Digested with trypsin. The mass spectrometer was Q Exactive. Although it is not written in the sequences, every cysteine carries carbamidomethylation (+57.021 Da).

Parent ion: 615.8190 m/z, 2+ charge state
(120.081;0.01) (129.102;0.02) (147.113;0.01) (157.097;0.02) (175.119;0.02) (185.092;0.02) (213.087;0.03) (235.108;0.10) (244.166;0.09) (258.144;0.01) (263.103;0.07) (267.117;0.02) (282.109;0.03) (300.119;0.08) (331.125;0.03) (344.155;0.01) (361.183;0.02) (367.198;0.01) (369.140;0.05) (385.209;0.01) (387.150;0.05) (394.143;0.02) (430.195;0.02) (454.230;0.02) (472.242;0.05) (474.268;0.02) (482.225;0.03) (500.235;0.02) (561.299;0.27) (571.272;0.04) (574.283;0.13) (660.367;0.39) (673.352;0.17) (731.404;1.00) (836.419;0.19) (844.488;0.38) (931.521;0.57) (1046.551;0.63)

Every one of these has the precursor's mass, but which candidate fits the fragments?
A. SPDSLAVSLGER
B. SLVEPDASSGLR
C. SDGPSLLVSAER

A, which is SPDSLAVSLGER. Matched b and y ions: 14 for A, 1 for B and 2 for C.

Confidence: 0.99
Interpreted peaks:
- a2, 157.097
- y1, 175.119
- b2, 185.092
- int(PD), 213.087
- int(AVS), 258.144
- b3-H2O, 282.109
- b3, 300.119
- y3-NH3, 344.155
- y3, 361.183
- b4-H2O, 369.140
- b4, 387.150
- a5, 472.242
- y4, 474.268
- b5-H2O, 482.225
- b5, 500.235
- y5, 561.299
- b6, 571.272
- y6, 660.367
- y7, 731.404
- y8, 844.488
- y9, 931.521
- y10, 1046.551